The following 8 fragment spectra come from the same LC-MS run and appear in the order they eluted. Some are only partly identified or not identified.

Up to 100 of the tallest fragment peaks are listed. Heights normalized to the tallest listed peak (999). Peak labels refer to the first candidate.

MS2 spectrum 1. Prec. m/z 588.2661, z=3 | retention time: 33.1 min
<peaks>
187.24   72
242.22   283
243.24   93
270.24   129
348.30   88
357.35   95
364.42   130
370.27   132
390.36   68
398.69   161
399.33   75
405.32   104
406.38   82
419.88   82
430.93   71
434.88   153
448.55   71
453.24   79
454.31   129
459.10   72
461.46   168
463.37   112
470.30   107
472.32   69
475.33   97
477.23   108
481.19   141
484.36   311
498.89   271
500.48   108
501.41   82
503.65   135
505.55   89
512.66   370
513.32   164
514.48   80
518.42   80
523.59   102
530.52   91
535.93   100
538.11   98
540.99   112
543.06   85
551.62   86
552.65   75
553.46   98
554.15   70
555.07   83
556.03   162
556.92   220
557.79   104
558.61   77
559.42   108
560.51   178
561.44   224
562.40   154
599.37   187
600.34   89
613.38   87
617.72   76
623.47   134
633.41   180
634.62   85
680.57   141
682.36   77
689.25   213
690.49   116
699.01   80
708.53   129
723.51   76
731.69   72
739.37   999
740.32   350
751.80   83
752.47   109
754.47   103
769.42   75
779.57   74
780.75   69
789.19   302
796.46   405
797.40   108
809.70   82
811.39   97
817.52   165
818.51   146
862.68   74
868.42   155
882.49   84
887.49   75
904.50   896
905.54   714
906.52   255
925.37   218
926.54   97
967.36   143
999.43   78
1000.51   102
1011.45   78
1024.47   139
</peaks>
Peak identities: 348.30 y3 +SNK | 461.46 y4 +I | 739.37 y6 +YD | 448.55 y8++ +GV | 789.19 y14++ | 187.24 b2 +GE | 682.36 b6 | 811.39 b7 +E | 868.42 b8 +G | 434.88 b8++ | 925.37 b9 +G | 463.37 b9++ | 1024.47 b10 +V | 512.66 b10++ | 708.53 b13++ +YDI | 751.80 b14++ +S | 740.32 y6 M+1 | 926.54 b9 M+1
Plausible peptides: {"GEH[Carbamidomethyl]TEAEGGVYDISNK": 0.25, "GEHTE[Carbamidomethyl]AEGGVYDISNK": 0.15, "GEHTEAE[Carbamidomethyl]GGVYDISNK": 0.10, "GEHTEAEGGVYD[Carbamidomethyl]ISNK": 0.10, "anything else": 0.40}
The fragments leave the site open.
Observed mass: 1761.776 Da

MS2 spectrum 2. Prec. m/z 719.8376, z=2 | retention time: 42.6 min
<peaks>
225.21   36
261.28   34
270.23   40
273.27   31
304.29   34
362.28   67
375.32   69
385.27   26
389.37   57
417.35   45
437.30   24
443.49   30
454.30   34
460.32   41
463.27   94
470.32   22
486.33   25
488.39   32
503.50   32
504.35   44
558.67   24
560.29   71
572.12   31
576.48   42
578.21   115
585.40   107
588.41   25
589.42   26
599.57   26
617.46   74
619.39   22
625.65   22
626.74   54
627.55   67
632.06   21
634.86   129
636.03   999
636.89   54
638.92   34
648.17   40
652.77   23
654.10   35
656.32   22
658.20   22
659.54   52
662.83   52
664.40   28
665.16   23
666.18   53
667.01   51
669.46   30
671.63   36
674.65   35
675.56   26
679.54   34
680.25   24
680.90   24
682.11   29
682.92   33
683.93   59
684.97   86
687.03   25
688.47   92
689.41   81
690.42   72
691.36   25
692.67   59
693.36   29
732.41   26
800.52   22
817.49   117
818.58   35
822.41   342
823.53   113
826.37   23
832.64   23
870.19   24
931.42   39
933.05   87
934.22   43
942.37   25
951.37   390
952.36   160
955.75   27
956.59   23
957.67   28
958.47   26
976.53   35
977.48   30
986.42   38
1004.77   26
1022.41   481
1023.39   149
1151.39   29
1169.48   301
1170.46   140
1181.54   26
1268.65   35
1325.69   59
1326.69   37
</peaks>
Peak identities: no assignments
Plausible peptides: unassigned
Observed mass: 1437.661 Da

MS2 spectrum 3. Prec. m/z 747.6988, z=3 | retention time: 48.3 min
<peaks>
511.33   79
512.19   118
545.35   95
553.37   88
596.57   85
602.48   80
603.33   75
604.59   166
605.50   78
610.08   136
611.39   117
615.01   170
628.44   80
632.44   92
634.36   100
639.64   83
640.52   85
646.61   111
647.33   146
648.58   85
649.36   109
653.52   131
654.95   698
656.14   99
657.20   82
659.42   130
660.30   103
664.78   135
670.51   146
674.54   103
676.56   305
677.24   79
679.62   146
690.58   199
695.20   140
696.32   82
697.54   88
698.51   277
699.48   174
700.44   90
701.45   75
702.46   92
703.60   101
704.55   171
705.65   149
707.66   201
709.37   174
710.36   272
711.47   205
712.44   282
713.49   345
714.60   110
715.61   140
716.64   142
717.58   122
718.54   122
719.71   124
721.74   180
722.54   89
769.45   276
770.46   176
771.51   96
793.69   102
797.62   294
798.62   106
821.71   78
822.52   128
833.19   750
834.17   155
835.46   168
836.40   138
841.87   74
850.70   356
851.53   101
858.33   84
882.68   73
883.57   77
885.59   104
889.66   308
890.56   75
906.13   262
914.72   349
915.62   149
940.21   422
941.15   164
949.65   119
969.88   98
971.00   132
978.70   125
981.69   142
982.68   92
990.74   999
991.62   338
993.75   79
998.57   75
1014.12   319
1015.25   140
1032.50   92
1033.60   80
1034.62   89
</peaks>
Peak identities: 690.58 y12++ | 797.62 y14++ +LT | 833.19 y15++ +A | 889.66 y16++ +L | 940.21 y17++ +T | 990.74 y18++ +T
Plausible peptides: {"TC[Carbamidomethyl]TTLALTTVDNND[Carbamidomethyl]KANFGK": 0.30, "TC[Carbamidomethyl]TTLALTTVD[Carbamidomethyl]NNDKANFGK": 0.05, "anything else": 0.65}
The fragments leave the site open.
Observed mass: 2240.075 Da

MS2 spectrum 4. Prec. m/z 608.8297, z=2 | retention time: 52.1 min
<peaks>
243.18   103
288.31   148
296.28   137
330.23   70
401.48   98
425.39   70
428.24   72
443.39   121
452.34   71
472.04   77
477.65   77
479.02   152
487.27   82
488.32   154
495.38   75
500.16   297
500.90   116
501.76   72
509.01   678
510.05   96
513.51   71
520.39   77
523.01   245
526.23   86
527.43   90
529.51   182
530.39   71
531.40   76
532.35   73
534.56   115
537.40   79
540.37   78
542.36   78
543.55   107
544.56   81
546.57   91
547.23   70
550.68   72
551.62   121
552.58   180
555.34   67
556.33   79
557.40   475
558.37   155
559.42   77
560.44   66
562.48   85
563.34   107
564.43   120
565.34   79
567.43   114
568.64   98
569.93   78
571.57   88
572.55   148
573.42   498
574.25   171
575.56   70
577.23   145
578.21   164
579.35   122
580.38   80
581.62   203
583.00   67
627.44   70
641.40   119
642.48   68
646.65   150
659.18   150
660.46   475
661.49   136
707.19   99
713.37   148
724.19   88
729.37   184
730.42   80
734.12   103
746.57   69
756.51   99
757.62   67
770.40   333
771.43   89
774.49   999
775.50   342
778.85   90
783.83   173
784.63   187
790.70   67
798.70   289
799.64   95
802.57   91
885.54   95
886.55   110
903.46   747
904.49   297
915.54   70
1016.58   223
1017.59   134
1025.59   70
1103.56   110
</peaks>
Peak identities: 288.31 y2 +LR | 401.48 y3 +L | 573.42 y4 +D[Carbamidomethyl] | 660.46 y5 +S | 774.49 y6 +N | 903.46 y7 +E | 452.34 y7++ | 1016.58 y8 +I | 509.01 y8++ | 1103.56 y9 +S | 552.58 y9++ | 443.39 b4 | 557.40 b5 +N | 555.34 y4-H2O | 556.33 y4-NH3 | 756.51 y6-H2O | 885.54 y7-H2O | 296.28 b3-H2O | 425.39 b4-H2O | 540.37 b5-NH3 | 627.44 b6-NH3 | 1025.59 b9-NH3 | 558.37 b5 M+1 | 574.25 y4 M+1 | 661.49 y5 M+1 | 775.50 y6 M+1 | 904.49 y7 M+1 | 1017.59 y8 M+1
Plausible peptides: {"LSIENSD[Carbamidomethyl]LLR": 0.90}
Observed mass: 1215.645 Da; Residues the ladder does not order: L9-R10

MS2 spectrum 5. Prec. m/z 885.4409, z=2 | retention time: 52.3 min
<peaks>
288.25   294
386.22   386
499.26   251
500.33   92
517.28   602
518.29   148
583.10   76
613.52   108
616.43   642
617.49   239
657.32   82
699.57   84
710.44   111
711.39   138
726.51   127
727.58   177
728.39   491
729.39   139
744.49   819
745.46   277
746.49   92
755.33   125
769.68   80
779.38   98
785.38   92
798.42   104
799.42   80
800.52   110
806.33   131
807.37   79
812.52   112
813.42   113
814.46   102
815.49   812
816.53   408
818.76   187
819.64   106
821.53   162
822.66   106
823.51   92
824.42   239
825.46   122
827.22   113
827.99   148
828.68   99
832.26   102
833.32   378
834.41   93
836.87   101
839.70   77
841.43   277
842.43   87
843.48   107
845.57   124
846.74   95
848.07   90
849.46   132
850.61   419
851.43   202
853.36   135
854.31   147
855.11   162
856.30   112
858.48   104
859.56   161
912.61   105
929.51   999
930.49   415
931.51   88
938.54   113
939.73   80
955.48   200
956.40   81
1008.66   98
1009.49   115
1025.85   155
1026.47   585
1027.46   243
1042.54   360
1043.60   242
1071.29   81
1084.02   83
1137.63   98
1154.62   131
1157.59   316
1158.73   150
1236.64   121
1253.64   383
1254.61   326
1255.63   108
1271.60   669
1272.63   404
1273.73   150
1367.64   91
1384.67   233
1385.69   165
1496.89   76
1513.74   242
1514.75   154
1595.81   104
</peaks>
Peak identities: 288.25 y2 +LR | 517.28 y4 +ND | 616.43 y5 +V | 744.49 y6 +Q | 815.49 y7 +A | 929.51 y8 +N | 1042.54 y9 +L | 1157.59 y10 +D | 1271.60 y11 +N | 1384.67 y12 +I | 1513.74 y13 +E | 821.53 y14++ +Q | 386.22 b3 +[Carbamidomethyl]-AQE | 499.26 b4 +I | 728.39 b6 +ND | 841.43 b7 +L | 955.48 b8 +N | 1026.47 b9 +A | 1154.62 b10 +Q | 1253.64 b11 +V | 1367.64 b12 +N | 1595.81 b14 +DL | 798.42 y7-NH3 | 1496.89 y13-NH3 | 711.39 b6-NH3 | 824.42 b7-NH3 | 938.54 b8-NH3 | 1009.49 b9-NH3 | 1137.63 b10-NH3 | 1236.64 b11-NH3 | 500.33 b4 M+1 | 518.29 y4 M+1 | 617.49 y5 M+1 | 729.39 b6 M+1 | 745.46 y6 M+1 | 816.53 y7 M+1 | 825.46 b7-NH3 M+1 | 842.43 b7 M+1 | 930.49 y8 M+1 | 939.73 b8-NH3 M+1 | 956.40 b8 M+1 | 1027.46 b9 M+1 | 1043.60 y9 M+1 | 1158.73 y10 M+1 | 1254.61 b11 M+1 | 1272.63 y11 M+1 | 1385.69 y12 M+1 | 1514.75 y13 M+1
Plausible peptides: {"[Carbamidomethyl]-AQEINDLNAQVNDLR": 0.50, "AQE[Carbamidomethyl]INDLNAQVNDLR": 0.15, "anything else": 0.35}
The fragments leave the site open.
Observed mass: 1768.867 Da

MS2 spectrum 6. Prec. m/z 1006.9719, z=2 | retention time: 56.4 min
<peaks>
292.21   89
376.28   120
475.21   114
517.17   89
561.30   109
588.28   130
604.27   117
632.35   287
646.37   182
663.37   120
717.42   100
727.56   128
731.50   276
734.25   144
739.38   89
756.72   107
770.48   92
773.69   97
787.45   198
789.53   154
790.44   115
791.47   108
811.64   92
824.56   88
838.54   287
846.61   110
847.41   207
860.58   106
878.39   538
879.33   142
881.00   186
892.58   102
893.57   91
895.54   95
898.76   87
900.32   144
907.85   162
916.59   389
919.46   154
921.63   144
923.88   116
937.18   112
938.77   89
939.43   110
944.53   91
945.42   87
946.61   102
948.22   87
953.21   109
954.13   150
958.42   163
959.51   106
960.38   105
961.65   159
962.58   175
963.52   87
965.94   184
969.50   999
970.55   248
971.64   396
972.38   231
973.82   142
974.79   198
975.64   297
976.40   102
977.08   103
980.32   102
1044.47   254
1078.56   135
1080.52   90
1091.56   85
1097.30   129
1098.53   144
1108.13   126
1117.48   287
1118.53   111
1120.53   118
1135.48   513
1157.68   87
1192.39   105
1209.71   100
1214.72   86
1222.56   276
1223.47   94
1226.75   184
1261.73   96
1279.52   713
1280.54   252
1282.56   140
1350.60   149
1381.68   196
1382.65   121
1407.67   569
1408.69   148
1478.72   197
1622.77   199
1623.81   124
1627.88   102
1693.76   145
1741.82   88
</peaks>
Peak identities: no assignments
Plausible peptides: unknown
Observed mass: 2011.929 Da

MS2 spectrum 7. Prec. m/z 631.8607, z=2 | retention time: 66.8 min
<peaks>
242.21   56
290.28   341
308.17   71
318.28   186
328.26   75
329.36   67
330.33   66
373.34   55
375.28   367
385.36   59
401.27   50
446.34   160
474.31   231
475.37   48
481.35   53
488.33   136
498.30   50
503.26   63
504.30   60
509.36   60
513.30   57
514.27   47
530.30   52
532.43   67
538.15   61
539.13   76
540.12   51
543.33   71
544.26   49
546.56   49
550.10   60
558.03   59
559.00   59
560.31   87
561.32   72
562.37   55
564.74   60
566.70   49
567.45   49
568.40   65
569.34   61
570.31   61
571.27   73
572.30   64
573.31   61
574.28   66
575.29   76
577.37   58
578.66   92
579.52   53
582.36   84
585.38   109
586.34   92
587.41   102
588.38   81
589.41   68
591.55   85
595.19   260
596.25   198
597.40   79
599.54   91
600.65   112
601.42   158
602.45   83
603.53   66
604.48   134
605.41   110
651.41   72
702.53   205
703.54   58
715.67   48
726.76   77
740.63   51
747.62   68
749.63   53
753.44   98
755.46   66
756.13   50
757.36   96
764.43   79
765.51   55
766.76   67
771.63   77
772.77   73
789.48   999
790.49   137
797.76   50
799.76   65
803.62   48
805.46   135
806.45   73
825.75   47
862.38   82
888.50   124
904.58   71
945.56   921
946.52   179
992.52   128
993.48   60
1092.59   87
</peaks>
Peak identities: 373.34 y3 +VVR | 488.33 y4 +D | 601.42 y5 +L | 702.53 y6 +T | 789.48 y7 +S | 888.50 y8 +V | 945.56 y9 +G | 1092.59 y10 +F | 318.28 b2 +[Carbamidomethyl]-LF | 375.28 b3 +G | 474.31 b4 +V | 543.33 b5-H2O | 290.28 a2 | 446.34 a4 | 475.37 b4 M+1 | 602.45 y5 M+1 | 703.54 y6 M+1 | 790.49 y7 M+1 | 946.52 y9 M+1
Plausible peptides: {"[Carbamidomethyl]-LFGVSTLDVVR": 0.85, "anything else": 0.15}
Protein match: Malate dehydrogenase, mitochondrial (Mdh2, Q9VEB1); Observed mass: 1261.707 Da; Residues the ladder does not order: V9-R11

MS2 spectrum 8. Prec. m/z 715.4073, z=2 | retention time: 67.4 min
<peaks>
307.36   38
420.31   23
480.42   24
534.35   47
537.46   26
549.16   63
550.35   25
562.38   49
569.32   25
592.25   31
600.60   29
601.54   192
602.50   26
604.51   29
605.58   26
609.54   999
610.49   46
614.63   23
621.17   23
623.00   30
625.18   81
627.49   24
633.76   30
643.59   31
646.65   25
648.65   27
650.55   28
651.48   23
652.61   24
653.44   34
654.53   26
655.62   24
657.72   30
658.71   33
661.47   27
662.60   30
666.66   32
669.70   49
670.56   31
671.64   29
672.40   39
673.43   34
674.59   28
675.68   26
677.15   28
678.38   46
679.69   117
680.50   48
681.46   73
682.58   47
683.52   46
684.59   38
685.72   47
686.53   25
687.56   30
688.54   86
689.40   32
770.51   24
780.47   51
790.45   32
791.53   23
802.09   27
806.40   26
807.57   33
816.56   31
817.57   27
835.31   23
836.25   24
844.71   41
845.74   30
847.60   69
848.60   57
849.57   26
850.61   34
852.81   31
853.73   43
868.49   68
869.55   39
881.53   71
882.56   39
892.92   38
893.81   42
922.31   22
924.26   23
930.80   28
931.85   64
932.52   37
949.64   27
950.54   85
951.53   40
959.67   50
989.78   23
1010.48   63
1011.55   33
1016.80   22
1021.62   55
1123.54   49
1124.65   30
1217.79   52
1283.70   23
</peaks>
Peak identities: 681.46 y5 | 780.47 y6 +V | 950.54 y8 +GL | 1021.62 y9 +A | 1217.79 y11 +PV | 609.54 y11++ | 480.42 b5 | 537.46 b6 +G | 650.55 b7 +L | 1283.70 b12 | 932.52 y8-H2O | 951.53 y8 M+1
Plausible peptides: {"LVPVAGLVD[Carbamidomethyl]SFQK": 0.45, "anything else": 0.55}
Observed mass: 1428.800 Da

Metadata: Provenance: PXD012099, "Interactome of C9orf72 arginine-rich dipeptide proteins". The sample was sourced from Drosophila melanogaster. The study identifies in vivo interaction partners of the toxic C9orf72 arginine-rich dipeptide repeat proteins (polyGR, polyPR) in adult Drosophila neurons. Tagged dipeptide proteins were expressed in adult neurons and purified by tandem affinity purification for LC-MS/MS, with polyGA as negative control and three independent replicates. Sample conditions: material: brain (adult neurons); genotype: elavGS-driven polyPR (90-100 repeats) with GSTAP tag; treatment: bait: polyPR; extract: tandem affinity purification (GSTAP). Cleavage enzyme: trypsin. MS2 spectra: CID, acquired on LTQ Orbitrap Velos. Fragment masses are of low resolution, good to about 0.5 m/z.